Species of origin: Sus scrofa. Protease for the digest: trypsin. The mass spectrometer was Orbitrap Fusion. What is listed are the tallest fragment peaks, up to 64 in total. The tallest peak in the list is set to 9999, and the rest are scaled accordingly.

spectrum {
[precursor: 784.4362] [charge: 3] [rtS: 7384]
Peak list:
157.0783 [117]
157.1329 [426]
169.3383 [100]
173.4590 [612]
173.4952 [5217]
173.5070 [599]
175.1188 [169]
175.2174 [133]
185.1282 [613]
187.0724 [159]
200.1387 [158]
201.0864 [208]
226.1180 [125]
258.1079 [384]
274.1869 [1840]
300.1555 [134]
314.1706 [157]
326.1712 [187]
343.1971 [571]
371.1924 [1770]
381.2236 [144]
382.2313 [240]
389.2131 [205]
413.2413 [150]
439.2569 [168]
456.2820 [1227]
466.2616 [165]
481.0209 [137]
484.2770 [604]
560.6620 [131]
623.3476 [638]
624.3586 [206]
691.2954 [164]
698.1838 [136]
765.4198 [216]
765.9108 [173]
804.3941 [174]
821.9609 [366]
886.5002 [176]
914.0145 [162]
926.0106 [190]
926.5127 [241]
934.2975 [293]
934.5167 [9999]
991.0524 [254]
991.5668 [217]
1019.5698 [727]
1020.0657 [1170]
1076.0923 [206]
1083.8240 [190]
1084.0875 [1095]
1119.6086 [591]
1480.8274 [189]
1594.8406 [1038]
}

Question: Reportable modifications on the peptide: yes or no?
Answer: No, none.

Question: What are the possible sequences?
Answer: IAEGIPQLLIVLTADRSGDDVR
Match confidence: 99%

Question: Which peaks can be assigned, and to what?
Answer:
157.1329  a2
175.1188  y1
185.1282  b2
187.0724  internal-EG
201.0864  internal-AE
226.1180  internal-PQ
258.1079  internal-AEG
274.1869  y2
300.1555  internal-EGI
314.1706  b3
343.1971  a4
371.1924  b4
389.2131  y3
456.2820  a5
466.2616  b5-H2O
484.2770  b5
765.4198  y14++
804.3941  y7
821.9609  y15++
934.5167  y17++
991.0524  y18++
1019.5698  y19++
1020.0657  y19++ isotope
1084.0875  y20++
1119.6086  y21++

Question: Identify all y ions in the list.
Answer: y1, y2, y3, y7, y14, y15, y17, y18, y19, y20 and y21.

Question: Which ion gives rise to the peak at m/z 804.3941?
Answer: The ion observed at m/z 804.3941 is y7. It represents the last 7 residues (RSGDDVR), charge 1+.